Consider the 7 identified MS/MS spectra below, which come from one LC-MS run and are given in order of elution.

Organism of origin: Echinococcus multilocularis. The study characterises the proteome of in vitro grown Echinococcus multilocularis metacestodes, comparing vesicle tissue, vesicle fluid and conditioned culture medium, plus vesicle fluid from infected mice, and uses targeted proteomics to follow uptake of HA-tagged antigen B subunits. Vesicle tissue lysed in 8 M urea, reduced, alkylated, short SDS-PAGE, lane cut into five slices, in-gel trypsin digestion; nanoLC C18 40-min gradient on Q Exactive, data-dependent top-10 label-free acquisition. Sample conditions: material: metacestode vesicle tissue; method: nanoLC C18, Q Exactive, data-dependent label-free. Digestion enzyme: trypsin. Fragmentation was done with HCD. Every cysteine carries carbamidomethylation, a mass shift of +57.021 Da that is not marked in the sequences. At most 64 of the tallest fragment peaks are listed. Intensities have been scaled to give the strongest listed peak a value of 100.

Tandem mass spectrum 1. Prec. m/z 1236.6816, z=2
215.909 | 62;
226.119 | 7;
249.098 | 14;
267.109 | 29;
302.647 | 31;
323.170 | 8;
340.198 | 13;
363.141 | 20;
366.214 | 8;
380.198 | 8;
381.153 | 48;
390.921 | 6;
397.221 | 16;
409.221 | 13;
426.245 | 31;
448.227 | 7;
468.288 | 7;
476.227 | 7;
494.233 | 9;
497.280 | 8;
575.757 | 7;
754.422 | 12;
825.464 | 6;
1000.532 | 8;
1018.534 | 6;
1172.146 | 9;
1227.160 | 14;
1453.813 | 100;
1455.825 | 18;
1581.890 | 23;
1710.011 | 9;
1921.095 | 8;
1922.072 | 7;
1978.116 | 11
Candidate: EHNIGPNKKPVVSFVAGVTAPPGR isolated at M+1
Confidence: 90%
Peak assignments: 249.098 (b_2-H2O), 267.109 (b_2), 323.170 (int(APPG)), 340.198 (int(PNK)), 363.141 (b_3-H2O), 381.153 (b_3), 397.221 (int(GPNK)), 409.221 (y_4-NH3), 426.245 (y_4), 468.288 (int(PNKK)), 476.227 (b_4-H2O), 494.233 (b_4), 497.280 (y_5), 754.422 (y_8), 825.464 (y_9), 1000.532 (b_9-H2O), 1018.534 (b_9), 1227.160 (parent-H2O++), 1453.813 (y_15), 1581.890 (y_16), 1710.011 (y_17), 1921.095 (y_19), 1978.116 (y_20)

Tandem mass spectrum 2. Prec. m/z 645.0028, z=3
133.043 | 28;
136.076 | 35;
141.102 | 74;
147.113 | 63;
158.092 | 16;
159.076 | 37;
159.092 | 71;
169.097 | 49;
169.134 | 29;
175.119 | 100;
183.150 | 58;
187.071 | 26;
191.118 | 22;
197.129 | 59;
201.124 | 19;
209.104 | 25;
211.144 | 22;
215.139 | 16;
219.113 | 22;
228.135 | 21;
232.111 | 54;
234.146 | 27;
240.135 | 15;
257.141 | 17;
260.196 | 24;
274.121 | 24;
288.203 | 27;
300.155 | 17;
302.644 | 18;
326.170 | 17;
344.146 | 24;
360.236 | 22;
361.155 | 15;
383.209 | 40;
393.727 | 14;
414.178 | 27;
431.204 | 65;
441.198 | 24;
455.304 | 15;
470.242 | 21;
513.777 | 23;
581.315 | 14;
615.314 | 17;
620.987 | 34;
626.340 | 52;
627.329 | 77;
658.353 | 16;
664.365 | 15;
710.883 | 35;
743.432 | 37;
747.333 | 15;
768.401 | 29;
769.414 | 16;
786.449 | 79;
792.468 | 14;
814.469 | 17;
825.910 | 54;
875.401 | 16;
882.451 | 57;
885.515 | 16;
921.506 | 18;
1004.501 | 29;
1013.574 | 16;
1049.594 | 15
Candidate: APLDDWGQKEKEQFLK isolated at M+1
Confidence: 99%
Peak assignments: 141.102 (a_2), 147.113 (y_1), 159.092 (W immonium), 169.097 (b_2), 260.196 (y_2), 326.170 (int(PLD)), 344.146 (int(LDD)), 441.198 (int(PLDD)), 620.987 (y_15+++), 664.365 (y_5), 710.883 (y_11++), 768.401 (y_12++), 792.468 (y_6), 825.910 (y_13++), 882.451 (y_14++), 921.506 (y_7), 1049.594 (y_8)

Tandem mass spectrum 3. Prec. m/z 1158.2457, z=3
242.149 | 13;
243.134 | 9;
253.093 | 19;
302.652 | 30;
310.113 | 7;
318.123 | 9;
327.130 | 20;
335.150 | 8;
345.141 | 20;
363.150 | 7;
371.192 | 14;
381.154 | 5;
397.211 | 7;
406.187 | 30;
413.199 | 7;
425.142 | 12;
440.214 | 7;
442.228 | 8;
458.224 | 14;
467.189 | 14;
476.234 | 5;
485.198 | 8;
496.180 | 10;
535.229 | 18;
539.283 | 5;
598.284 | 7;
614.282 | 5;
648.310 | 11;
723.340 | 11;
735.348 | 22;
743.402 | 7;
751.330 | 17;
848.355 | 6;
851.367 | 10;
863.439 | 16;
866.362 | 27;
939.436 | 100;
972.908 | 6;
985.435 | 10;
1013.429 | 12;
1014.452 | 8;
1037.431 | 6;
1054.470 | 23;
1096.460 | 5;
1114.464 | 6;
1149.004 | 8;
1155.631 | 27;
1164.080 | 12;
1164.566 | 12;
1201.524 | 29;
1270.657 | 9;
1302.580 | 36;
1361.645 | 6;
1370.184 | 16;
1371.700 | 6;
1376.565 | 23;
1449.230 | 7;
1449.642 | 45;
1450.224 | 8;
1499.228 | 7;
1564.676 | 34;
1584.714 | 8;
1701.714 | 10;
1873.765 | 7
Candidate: SSSTIVSAPSLDSQISADSRPDDGELLPSVGLDR isolated at M+1
Confidence: 85%
Peak assignments: 345.141 (b_4-H2O), 363.150 (b_4), 458.224 (b_5-H2O), 476.234 (b_5), 743.402 (y_7), 863.439 (y_16++), 1155.631 (y_11), 1164.080 (y_22++), 1270.657 (y_12), 1361.645 (y_26-NH3++), 1370.184 (y_26++)

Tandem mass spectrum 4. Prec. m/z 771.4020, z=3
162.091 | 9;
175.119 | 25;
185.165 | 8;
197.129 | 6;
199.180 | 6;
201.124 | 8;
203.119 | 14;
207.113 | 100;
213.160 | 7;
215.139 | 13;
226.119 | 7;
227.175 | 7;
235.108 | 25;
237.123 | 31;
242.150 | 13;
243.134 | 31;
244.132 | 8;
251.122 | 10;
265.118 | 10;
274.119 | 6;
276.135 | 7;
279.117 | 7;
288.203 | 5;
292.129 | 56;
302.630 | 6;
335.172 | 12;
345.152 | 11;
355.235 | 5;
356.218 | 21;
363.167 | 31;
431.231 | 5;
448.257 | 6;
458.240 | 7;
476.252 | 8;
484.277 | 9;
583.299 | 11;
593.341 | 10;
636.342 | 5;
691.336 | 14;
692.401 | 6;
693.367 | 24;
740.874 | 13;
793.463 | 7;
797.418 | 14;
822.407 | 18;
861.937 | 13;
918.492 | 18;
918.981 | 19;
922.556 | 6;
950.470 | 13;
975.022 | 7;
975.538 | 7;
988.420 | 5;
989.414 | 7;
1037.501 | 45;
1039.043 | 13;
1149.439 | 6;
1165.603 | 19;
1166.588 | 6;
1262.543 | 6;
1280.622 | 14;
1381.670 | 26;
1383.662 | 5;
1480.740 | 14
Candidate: SFGAILEIVTDKSQEGSQFVR isolated at M+1
Confidence: 99%
Peak assignments: 175.119 (y_1), 185.165 (int(IV-CO)), 199.180 (int(IL-CO)), 201.124 (int(VT)), 207.113 (a_2), 213.160 (int(IV)), 215.139 (int(LE-CO)), 227.175 (int(IL)), 235.108 (b_2), 242.150 (int(GAI)), 243.134 (int(LE)), 244.132 (int(DK)), 274.119 (b_3-H2O), 276.135 (int(QF)), 292.129 (b_3), 335.172 (a_4), 355.235 (int(GAIL)), 356.218 (int(ILE)), 363.167 (b_4), 448.257 (a_5), 458.240 (b_5-H2O), 476.252 (b_5), 583.299 (y_10++), 636.342 (y_5), 691.336 (y_12++), 693.367 (y_6), 740.874 (y_13++), 797.418 (y_14++), 822.407 (y_7), 861.937 (y_15++), 950.470 (y_8), 975.022 (y_17++), 1037.501 (y_9), 1039.043 (y_19++), 1165.603 (y_10), 1280.622 (y_11), 1381.670 (y_12), 1480.740 (y_13)

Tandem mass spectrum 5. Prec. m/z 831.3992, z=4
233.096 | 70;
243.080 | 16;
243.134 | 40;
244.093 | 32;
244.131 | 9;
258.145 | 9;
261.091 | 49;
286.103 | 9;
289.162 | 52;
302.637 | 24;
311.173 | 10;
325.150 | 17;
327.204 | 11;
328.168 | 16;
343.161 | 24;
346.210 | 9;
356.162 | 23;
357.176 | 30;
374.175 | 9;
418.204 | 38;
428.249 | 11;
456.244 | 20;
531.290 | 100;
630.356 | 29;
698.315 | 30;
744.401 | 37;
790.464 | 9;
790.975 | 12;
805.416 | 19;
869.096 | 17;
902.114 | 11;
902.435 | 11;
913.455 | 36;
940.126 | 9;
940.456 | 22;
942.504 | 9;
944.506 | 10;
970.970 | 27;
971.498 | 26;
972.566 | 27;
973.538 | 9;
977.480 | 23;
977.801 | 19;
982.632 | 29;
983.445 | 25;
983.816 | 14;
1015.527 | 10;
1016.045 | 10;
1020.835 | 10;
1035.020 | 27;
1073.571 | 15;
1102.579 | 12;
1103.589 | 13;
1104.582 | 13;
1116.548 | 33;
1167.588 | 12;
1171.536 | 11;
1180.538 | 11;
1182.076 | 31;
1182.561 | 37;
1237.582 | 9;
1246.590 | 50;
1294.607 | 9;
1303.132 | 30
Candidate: EMIENVIEMYKDTDRFTSSSISNVIENR isolated at M+2
Confidence: 98%
Peak assignments: 233.096 (a_2), 243.080 (b_2-H2O), 243.134 (int(IE)), 244.093 (int(EN)), 244.131 (int(KD)), 261.091 (b_2), 289.162 (y_2), 325.150 (int(ENV-H2O)), 327.204 (int(NVI)), 343.161 (int(ENV)), 356.162 (b_3-H2O), 357.176 (int(IEN)), 374.175 (b_3), 418.204 (y_3), 456.244 (int(IENV)), 531.290 (y_4), 630.356 (y_5), 698.315 (b_6-H2O), 744.401 (y_6), 805.416 (y_14++), 869.096 (y_22+++), 902.114 (y_23+++), 913.455 (y_16++), 940.126 (y_24+++), 940.456 (y_24+++ M+1), 970.970 (y_17++), 1020.835 (y_26+++), 1035.020 (y_18++), 1116.548 (y_19++), 1182.076 (y_20++), 1237.582 (y_21-H2O++), 1246.590 (y_21++), 1303.132 (y_22++)

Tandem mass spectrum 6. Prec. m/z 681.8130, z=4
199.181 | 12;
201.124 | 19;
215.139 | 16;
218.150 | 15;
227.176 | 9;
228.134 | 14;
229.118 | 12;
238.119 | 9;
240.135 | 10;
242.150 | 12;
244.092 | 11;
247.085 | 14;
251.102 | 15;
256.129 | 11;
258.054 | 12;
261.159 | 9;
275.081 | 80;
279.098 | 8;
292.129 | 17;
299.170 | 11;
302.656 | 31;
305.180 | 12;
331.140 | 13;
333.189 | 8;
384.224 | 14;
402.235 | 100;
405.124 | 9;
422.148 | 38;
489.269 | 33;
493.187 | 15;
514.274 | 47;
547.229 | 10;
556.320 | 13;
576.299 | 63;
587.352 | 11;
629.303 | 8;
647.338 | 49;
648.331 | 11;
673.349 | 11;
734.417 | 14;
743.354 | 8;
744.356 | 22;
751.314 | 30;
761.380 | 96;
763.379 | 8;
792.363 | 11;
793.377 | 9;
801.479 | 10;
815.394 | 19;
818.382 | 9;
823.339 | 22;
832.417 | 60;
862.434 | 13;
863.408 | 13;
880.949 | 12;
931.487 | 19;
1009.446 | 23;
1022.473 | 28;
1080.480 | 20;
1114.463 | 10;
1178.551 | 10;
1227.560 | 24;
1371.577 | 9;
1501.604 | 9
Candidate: NCFASVFEHFFDYQVANASSPSAK isolated at M+1
Confidence: 98%
Peak assignments: 201.124 (y_2-NH3), 218.150 (y_2), 228.134 (int(QV)), 238.119 (int(PSA-H2O)), 247.085 (a_2), 251.102 (int(DY-CO)), 256.129 (int(PSA)), 258.054 (b_2-NH3), 275.081 (b_2), 279.098 (int(DY)), 292.129 (int(YQ)), 299.170 (int(QVA)), 305.180 (y_3), 384.224 (y_4-H2O), 402.235 (y_4), 405.124 (b_3-NH3), 422.148 (b_3), 489.269 (y_5), 493.187 (b_4), 547.229 (int(HFFD)), 576.299 (y_6), 647.338 (y_7), 744.356 (y_20+++), 751.314 (b_12++), 761.380 (y_8), 815.394 (y_9-NH3), 832.417 (y_9), 931.487 (y_10), 1501.604 (b_12)

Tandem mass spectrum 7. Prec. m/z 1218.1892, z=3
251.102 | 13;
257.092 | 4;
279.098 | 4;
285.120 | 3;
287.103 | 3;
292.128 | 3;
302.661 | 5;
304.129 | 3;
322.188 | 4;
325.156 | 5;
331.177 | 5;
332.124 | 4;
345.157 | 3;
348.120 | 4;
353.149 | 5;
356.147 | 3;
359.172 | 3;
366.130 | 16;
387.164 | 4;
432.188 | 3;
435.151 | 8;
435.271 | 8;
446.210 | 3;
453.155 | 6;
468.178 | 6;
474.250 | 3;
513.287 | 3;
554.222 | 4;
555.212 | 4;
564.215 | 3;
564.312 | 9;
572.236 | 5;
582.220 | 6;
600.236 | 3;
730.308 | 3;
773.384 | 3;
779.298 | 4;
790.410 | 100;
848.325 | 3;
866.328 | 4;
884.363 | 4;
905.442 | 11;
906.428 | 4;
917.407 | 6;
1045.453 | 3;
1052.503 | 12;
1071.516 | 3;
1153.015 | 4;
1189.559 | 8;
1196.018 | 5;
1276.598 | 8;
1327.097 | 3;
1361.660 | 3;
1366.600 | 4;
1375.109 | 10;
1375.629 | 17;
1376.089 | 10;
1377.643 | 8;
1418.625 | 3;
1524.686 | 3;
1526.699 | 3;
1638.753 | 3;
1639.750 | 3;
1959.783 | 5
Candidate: SYDSFGGTSPGGFSGSASSFENFTSHFDPEELFR isolated at M+2
Confidence: 95%
Peak assignments: 251.102 (b_2), 279.098 (int(YD)), 292.128 (int(SFG)), 322.188 (y_2), 348.120 (b_3-H2O), 356.147 (int(PEE)), 359.172 (int(PGGF)), 366.130 (b_3), 435.151 (b_4-H2O), 435.271 (y_3), 453.155 (b_4), 564.312 (y_4), 572.236 (a_5), 582.220 (b_5-H2O), 600.236 (b_5), 773.384 (y_6-NH3), 790.410 (y_6), 905.442 (y_7), 1052.503 (y_8), 1189.559 (y_9), 1196.018 (y_21++), 1276.598 (y_10), 1366.600 (y_25-NH3++), 1375.109 (y_25++), 1377.643 (y_11), 1418.625 (y_26++), 1638.753 (y_13), 1639.750 (y_13 M+1)